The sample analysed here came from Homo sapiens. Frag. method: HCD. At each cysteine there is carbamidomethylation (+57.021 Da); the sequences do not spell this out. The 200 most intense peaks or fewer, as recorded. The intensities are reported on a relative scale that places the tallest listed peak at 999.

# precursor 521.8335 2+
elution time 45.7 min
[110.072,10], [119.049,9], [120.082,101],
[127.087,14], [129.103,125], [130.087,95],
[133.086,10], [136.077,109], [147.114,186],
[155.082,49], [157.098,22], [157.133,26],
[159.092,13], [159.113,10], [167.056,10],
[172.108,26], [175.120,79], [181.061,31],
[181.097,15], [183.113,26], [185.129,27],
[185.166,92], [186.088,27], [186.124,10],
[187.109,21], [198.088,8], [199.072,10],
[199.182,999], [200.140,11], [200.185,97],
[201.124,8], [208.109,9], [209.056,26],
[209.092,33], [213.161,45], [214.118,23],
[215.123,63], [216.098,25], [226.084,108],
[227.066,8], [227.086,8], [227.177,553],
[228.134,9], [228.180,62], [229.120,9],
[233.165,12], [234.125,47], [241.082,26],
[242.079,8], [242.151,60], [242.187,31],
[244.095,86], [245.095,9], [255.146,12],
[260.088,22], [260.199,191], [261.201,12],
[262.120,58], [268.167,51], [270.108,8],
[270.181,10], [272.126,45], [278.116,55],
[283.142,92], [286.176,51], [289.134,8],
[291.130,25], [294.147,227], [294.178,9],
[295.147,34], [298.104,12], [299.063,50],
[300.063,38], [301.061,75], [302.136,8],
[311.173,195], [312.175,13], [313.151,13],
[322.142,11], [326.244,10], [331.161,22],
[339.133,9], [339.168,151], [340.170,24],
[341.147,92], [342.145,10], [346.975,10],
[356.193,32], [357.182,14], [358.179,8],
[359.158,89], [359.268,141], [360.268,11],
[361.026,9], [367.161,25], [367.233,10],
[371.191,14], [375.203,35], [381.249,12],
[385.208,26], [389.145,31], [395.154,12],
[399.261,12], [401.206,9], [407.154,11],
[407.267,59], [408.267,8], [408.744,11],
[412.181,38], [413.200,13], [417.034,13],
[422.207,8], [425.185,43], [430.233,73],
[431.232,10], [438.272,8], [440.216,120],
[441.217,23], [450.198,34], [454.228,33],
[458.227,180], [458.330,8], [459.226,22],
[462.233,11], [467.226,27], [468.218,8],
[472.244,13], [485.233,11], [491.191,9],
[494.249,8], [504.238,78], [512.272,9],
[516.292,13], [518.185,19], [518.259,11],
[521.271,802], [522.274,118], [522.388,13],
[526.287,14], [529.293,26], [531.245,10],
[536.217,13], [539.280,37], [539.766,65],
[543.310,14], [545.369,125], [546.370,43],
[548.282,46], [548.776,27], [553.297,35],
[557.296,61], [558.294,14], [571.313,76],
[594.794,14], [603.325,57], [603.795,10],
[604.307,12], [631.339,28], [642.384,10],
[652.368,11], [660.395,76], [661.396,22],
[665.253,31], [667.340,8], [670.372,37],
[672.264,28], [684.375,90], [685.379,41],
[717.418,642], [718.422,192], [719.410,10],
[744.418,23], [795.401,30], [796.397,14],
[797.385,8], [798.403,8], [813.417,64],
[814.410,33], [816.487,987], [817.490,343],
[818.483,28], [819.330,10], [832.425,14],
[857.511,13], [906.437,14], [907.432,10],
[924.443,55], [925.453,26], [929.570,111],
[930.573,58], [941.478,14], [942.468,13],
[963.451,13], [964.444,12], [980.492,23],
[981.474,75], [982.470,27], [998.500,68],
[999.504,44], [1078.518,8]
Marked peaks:
y1 +K 147.114
y2 +L 260.199
y3 +V 359.268
y5 +SV 545.369
y6 +D 660.395
y7 +G 717.418
y8 +V 816.487
y8²⁺ 408.744
y9 +L 929.570
b2 +LL 227.177
b3 +V 326.244
y1-H2O 129.103
y1-NH3 130.087
y2-H2O 242.187
y6-H2O 642.384
a2 199.182
int(VG) 157.098
int(SV-CO) 159.113
int(LV-CO) 185.166
int(SV) 187.109
int(LV) 213.161
int(GDS-H2O) 242.079
int(GDS) 260.088
int(SVV-H2O) 268.167
int(LVG) 270.181
int(VGD) 272.126
int(SVV) 286.176
int(DSV) 302.136
int(VGDS) 359.158
int(LVGD) 385.208
int(SVVL) 399.261
int(DSVV) 401.206
a2 isotope 200.185
b2 isotope 228.180
y2 isotope 261.201
y3 isotope 360.268
y5 isotope 546.370
y6 isotope 661.396
y7 isotope 718.422
y8 isotope 817.490
y9 isotope 930.573
Candidate sequences:
- LLVGDSVVLK (99%)
PTMs: none | Molecular formula: C48H87N11O14 | Intensity explained: 49% | Backbone bonds with an ion: 8 of 9 | Organism: Homo sapiens | Precursor neutral mass: 1041.652 Da | Order not fixed by the main ion series: S6-V7